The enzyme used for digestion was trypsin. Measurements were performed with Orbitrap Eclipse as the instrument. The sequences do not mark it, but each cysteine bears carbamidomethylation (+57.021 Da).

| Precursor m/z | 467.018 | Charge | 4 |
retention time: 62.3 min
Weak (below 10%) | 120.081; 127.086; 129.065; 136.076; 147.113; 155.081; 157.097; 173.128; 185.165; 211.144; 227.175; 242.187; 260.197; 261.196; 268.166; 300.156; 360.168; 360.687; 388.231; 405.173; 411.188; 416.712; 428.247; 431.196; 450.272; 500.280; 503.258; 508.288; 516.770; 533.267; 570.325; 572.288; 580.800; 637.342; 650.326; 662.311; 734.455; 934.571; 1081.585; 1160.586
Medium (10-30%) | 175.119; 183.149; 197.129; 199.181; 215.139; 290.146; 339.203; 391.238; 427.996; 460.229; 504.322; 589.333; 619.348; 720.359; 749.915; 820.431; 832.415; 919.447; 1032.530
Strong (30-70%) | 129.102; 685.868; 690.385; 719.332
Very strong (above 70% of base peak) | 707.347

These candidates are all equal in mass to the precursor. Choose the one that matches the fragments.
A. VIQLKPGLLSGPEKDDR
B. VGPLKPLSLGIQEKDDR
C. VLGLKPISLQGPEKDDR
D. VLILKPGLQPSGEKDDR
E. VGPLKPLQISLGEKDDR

Answer: E

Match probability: 99%
Peak assignments:
127.086 internal-GP-CO
129.102 a2
155.081 internal-GP
157.097 b2
175.119 y1
183.149 internal-PL-CO
211.144 internal-PL
242.187 internal-LK
268.166 internal-GPL
290.146 y2
300.156 internal-LGE
339.203 internal-PLQ
360.168 y6²⁺
405.173 y3
416.712 y7²⁺
427.996 y15⁴⁺
428.247 y15⁴⁺ isotope
460.229 y8²⁺
500.280 y13³⁺
516.770 y9²⁺
533.267 y4
570.325 y15³⁺
572.288 y10-NH3²⁺
580.800 y10²⁺
589.333 y16³⁺
637.342 y11²⁺
662.311 y5
685.868 y12²⁺
719.332 y6
749.915 y13²⁺
832.415 y7
919.447 y8
1032.530 y9
1160.586 y10
Another precursor seems to contribute: EIADIMLK, 2+, precursor 466.76. Ions: y1 147.113, y2 260.197, y3 391.238, y4 504.322, y5 619.348, y6 690.385